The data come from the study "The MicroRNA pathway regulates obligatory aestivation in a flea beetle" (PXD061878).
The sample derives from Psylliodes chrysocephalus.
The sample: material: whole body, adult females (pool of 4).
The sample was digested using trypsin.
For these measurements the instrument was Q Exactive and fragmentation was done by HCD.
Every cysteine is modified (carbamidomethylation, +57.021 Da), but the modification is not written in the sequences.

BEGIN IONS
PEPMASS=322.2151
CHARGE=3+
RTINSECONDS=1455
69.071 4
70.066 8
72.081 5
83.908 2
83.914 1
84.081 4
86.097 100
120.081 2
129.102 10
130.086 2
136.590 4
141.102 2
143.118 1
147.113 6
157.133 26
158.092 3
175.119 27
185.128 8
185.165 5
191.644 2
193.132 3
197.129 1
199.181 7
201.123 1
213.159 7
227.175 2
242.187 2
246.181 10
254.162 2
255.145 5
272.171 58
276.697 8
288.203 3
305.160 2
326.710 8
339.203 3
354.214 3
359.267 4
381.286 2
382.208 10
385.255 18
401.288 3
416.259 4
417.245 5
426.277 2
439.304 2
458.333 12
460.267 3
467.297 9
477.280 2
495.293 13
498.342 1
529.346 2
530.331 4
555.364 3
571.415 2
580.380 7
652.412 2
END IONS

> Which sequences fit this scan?
#1 IKAPGIIPR	almost certain, 99%

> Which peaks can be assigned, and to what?
86.097: imm(L/I)
272.171: y2
175.119: y1
385.255: y3
467.297: b5
70.066: imm(P)
326.710: y6 2+
199.181: II-CO internal
580.380: b6
255.145: y2-NH3
84.081: imm(K-NH3)
136.590: y2 2+
158.092: y1-NH3
339.203: APGI internal
555.364: y5
354.214: KAPG internal
193.132: y3 2+
652.412: y6
254.162: y2-H2O
426.277: y8 2+
439.304: a5
242.187: b2
227.175: II internal
197.129: b4-NH3 2+
498.342: y4

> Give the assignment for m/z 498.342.
m/z 498.342 is due to y4, that is, the last 4 residues (IIPR), charge 1+.